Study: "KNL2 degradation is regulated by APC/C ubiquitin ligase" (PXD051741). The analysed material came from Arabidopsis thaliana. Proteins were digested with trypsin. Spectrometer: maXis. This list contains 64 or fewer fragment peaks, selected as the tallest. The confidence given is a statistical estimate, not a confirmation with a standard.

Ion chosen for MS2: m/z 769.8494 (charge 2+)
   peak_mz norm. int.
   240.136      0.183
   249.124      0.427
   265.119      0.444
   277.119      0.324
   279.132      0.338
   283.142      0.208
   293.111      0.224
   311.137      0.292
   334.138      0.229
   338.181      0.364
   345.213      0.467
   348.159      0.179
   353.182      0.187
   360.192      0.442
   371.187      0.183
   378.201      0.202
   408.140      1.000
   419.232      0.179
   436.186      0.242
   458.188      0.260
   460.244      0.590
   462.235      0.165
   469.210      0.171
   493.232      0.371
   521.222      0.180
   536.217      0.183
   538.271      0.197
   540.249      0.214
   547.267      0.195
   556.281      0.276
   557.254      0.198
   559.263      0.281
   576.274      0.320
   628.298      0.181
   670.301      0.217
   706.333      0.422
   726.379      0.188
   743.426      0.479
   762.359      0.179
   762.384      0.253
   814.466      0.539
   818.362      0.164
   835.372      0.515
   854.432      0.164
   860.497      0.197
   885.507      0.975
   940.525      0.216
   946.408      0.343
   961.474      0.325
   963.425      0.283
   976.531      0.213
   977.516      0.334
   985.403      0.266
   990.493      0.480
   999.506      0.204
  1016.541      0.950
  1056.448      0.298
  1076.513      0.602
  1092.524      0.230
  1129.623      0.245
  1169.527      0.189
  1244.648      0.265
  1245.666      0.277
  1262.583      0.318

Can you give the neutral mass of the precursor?
Neutral mass = 2 × (m/z − 1.00728) = 1537.684 Da.

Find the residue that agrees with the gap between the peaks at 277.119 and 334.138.
The distance between the peaks is 57.019, which fits the residue mass of glycine (G), 57.021.

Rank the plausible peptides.
FEGELQEFANHAF
Estimated confidence: 99%

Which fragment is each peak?
559.263 (y5), 706.333 (y6), 835.372 (y7), 963.425 (y8), 1076.513 (y9), 1262.583 (y11), 277.119 (b2), 334.138 (b3), 576.274 (b5), 946.408 (y8-NH3), 249.124 (a2), 348.159 (internal EFA)

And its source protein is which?
Protein FAM91A1 (C24_LOCUS3421, A0A5S9WLU8), residues 472 to 484; the same sequence is also encoded elsewhere (other genes: 5).

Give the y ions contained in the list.
y5, y6, y7, y8, y9 and y11.

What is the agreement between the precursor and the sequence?
With a calculated m/z of 769.8492, the error comes to +0.3 ppm.

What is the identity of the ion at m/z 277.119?
The ion b2 accounts for m/z 277.119: the first 2 residues (FE), charge 1+.